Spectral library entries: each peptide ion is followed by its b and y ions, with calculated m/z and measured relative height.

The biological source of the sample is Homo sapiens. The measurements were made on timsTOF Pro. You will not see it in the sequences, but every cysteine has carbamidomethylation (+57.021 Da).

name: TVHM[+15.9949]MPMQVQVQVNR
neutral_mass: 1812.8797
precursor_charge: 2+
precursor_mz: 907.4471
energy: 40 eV
peaks:
- mz: 338.182
  intensity: 100
  assignment: "b3"
- mz: 485.218
  intensity: 88
  assignment: "b4"
- mz: 516.289
  intensity: 42
  assignment: "y4"
- mz: 616.258
  intensity: 47
  assignment: "b5"
- mz: 743.416
  intensity: 46
  assignment: "y6"
- mz: 842.484
  intensity: 36
  assignment: "y7"
- mz: 844.351
  intensity: 49
  assignment: "b7"
- mz: 970.543
  intensity: 48
  assignment: "y8"
- mz: 1198.636
  intensity: 64
  assignment: "y10"
- mz: 1298.605
  intensity: 24
  assignment: "b11"
- mz: 1329.677
  intensity: 29
  assignment: "y11"
- mz: 1476.712
  intensity: 42
  assignment: "y12"

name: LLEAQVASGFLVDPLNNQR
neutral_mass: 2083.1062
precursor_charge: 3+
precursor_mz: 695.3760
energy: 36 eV
peaks:
- mz: 356.218
  intensity: 29
  assignment: "b3"
- mz: 371.204
  intensity: 40
  assignment: "y6^2+"
- mz: 417.220
  intensity: 19
  assignment: "y3"
- mz: 427.255
  intensity: 23
  assignment: "b4"
- mz: 428.717
  intensity: 41
  assignment: "y7^2+"
- mz: 478.251
  intensity: 40
  assignment: "y8^2+"
- mz: 531.263
  intensity: 46
  assignment: "y4"
- mz: 555.314
  intensity: 40
  assignment: "b5"
- mz: 644.347
  intensity: 17
  assignment: "y5"
- mz: 654.382
  intensity: 26
  assignment: "b6"
- mz: 725.419
  intensity: 32
  assignment: "b7"
- mz: 741.400
  intensity: 100
  assignment: "y6"
- mz: 812.451
  intensity: 39
  assignment: "b8"
- mz: 856.427
  intensity: 52
  assignment: "y7"
- mz: 869.473
  intensity: 23
  assignment: "b9"
- mz: 955.496
  intensity: 38
  assignment: "y8"
- mz: 1016.541
  intensity: 17
  assignment: "b10"
- mz: 1068.580
  intensity: 12
  assignment: "y9"
- mz: 1129.625
  intensity: 27
  assignment: "b11"
- mz: 1430.739
  intensity: 14
  assignment: "y13"

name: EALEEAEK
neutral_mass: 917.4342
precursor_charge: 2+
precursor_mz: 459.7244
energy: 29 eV
peaks:
- mz: 276.155
  intensity: 53
  assignment: "y2"
- mz: 347.193
  intensity: 64
  assignment: "y3"
- mz: 476.235
  intensity: 100
  assignment: "y4"
- mz: 605.278
  intensity: 54
  assignment: "y5"
- mz: 718.362
  intensity: 64
  assignment: "y6"
- mz: 789.399
  intensity: 33
  assignment: "y7"

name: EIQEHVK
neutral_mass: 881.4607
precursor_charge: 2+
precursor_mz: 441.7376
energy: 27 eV
peaks:
- mz: 246.181
  intensity: 100
  assignment: "y2"
- mz: 383.240
  intensity: 53
  assignment: "y3"
- mz: 512.283
  intensity: 54
  assignment: "y4"
- mz: 640.341
  intensity: 67
  assignment: "y5"
- mz: 753.425
  intensity: 31
  assignment: "y6"

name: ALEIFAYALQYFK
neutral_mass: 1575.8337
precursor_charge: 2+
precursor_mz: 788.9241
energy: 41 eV
peaks:
- mz: 314.171
  intensity: 100
  assignment: "b3"
- mz: 457.245
  intensity: 61
  assignment: "y3"
- mz: 574.324
  intensity: 66
  assignment: "b5"
- mz: 585.303
  intensity: 73
  assignment: "y4"
- mz: 645.361
  intensity: 73
  assignment: "b6"
- mz: 698.387
  intensity: 72
  assignment: "y5"
- mz: 769.424
  intensity: 96
  assignment: "y6"
- mz: 879.461
  intensity: 45
  assignment: "b8"
- mz: 932.488
  intensity: 89
  assignment: "y7"
- mz: 992.545
  intensity: 70
  assignment: "b9"
- mz: 1003.525
  intensity: 60
  assignment: "y8"
- mz: 1150.593
  intensity: 50
  assignment: "y9"
- mz: 1263.677
  intensity: 85
  assignment: "y10"
- mz: 1392.720
  intensity: 60
  assignment: "y11"

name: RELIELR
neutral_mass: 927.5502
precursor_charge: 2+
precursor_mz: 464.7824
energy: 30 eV
peaks:
- mz: 288.203
  intensity: 38
  assignment: "y2"
- mz: 399.235
  intensity: 54
  assignment: "b3"
- mz: 417.246
  intensity: 29
  assignment: "y3"
- mz: 512.319
  intensity: 100
  assignment: "b4"
- mz: 530.330
  intensity: 47
  assignment: "y4"
- mz: 641.362
  intensity: 44
  assignment: "b5"
- mz: 643.414
  intensity: 95
  assignment: "y5"
- mz: 754.446
  intensity: 40
  assignment: "b6"
- mz: 772.456
  intensity: 42
  assignment: "y6"

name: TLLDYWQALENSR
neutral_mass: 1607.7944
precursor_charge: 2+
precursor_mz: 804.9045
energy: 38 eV
peaks:
- mz: 215.139
  intensity: 67
  assignment: "b2"
- mz: 443.250
  intensity: 61
  assignment: "b4"
- mz: 505.237
  intensity: 62
  assignment: "y4"
- mz: 618.321
  intensity: 50
  assignment: "y5"
- mz: 689.358
  intensity: 100
  assignment: "y6"
- mz: 817.416
  intensity: 82
  assignment: "y7"
- mz: 1003.496
  intensity: 56
  assignment: "y8"
- mz: 1104.572
  intensity: 17
  assignment: "b9"
- mz: 1394.670
  intensity: 42
  assignment: "y11"

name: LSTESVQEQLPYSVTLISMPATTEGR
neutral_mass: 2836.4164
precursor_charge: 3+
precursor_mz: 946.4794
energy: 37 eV
peaks:
- mz: 531.766
  intensity: 67
  assignment: "y10^2+"
- mz: 563.278
  intensity: 68
  assignment: "y5"
- mz: 617.314
  intensity: 33
  assignment: "b6"
- mz: 731.368
  intensity: 33
  assignment: "y7"
- mz: 745.373
  intensity: 48
  assignment: "b7"
- mz: 861.940
  intensity: 65
  assignment: "y16^2+"
- mz: 862.409
  intensity: 48
  assignment: "y8"
- mz: 874.415
  intensity: 40
  assignment: "b8"
- mz: 949.441
  intensity: 47
  assignment: "y9"
- mz: 982.512
  intensity: 35
  assignment: "y18^2+"
- mz: 1002.474
  intensity: 68
  assignment: "b9"
- mz: 1062.525
  intensity: 100
  assignment: "y10"
- mz: 1115.558
  intensity: 57
  assignment: "b10"
- mz: 1212.611
  intensity: 42
  assignment: "b11"
- mz: 1276.657
  intensity: 39
  assignment: "y12"

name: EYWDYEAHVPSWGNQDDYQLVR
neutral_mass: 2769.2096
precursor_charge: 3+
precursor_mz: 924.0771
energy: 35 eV
peaks:
- mz: 387.271
  intensity: 44
  assignment: "y3"
- mz: 515.330
  intensity: 57
  assignment: "y4"
- mz: 575.778
  intensity: 78
  assignment: "y9^2+"
- mz: 594.219
  intensity: 52
  assignment: "b4"
- mz: 604.289
  intensity: 100
  assignment: "y10^2+"
- mz: 678.393
  intensity: 59
  assignment: "y5"
- mz: 697.328
  intensity: 45
  assignment: "y11^2+"
- mz: 757.283
  intensity: 22
  assignment: "b5"
- mz: 782.331
  intensity: 63
  assignment: "b12^2+"
- mz: 789.371
  intensity: 51
  assignment: "y13^2+"
- mz: 793.420
  intensity: 50
  assignment: "y6"
- mz: 838.905
  intensity: 53
  assignment: "y14^2+"
- mz: 867.863
  intensity: 31
  assignment: "b14^2+"
- mz: 907.434
  intensity: 75
  assignment: "y15^2+"
- mz: 908.447
  intensity: 30
  assignment: "y7"
- mz: 931.892
  intensity: 50
  assignment: "b15^2+"
- mz: 942.953
  intensity: 53
  assignment: "y16^2+"
- mz: 957.362
  intensity: 61
  assignment: "b7"
- mz: 1036.506
  intensity: 55
  assignment: "y8"
- mz: 1089.006
  intensity: 61
  assignment: "y18^2+"
- mz: 1094.421
  intensity: 43
  assignment: "b8"
- mz: 1146.519
  intensity: 94
  assignment: "y19^2+"
- mz: 1150.549
  intensity: 50
  assignment: "y9"
- mz: 1192.480
  intensity: 59
  assignment: "b19^2+"
- mz: 1193.490
  intensity: 50
  assignment: "b9"
- mz: 1207.570
  intensity: 25
  assignment: "y10"
- mz: 1239.559
  intensity: 68
  assignment: "y20^2+"
- mz: 1377.575
  intensity: 19
  assignment: "b11"
- mz: 1393.650
  intensity: 73
  assignment: "y11"
- mz: 1577.734
  intensity: 24
  assignment: "y13"

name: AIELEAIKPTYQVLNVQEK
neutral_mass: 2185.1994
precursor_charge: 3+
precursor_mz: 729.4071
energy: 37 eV
peaks:
- mz: 276.155
  intensity: 68
  assignment: "y2"
- mz: 314.171
  intensity: 39
  assignment: "b3"
- mz: 365.708
  intensity: 40
  assignment: "y6^2+"
- mz: 404.214
  intensity: 52
  assignment: "y3"
- mz: 503.282
  intensity: 100
  assignment: "y4"
- mz: 556.298
  intensity: 63
  assignment: "b5"
- mz: 617.325
  intensity: 46
  assignment: "y5"
- mz: 627.335
  intensity: 56
  assignment: "b6"
- mz: 659.854
  intensity: 55
  assignment: "y11^2+"
- mz: 679.372
  intensity: 71
  assignment: "b12^2+"
- mz: 723.901
  intensity: 42
  assignment: "y12^2+"
- mz: 728.906
  intensity: 60
  assignment: "b13^2+"
- mz: 730.409
  intensity: 42
  assignment: "y6"
- mz: 780.443
  intensity: 56
  assignment: "y13^2+"
- mz: 815.962
  intensity: 51
  assignment: "y14^2+"
- mz: 829.478
  intensity: 95
  assignment: "y7"
- mz: 880.483
  intensity: 77
  assignment: "y15^2+"
- mz: 937.025
  intensity: 70
  assignment: "y16^2+"
- mz: 1001.546
  intensity: 60
  assignment: "y17^2+"
- mz: 1066.614
  intensity: 39
  assignment: "b10"
- mz: 1318.700
  intensity: 67
  assignment: "y11"
- mz: 1446.795
  intensity: 30
  assignment: "y12"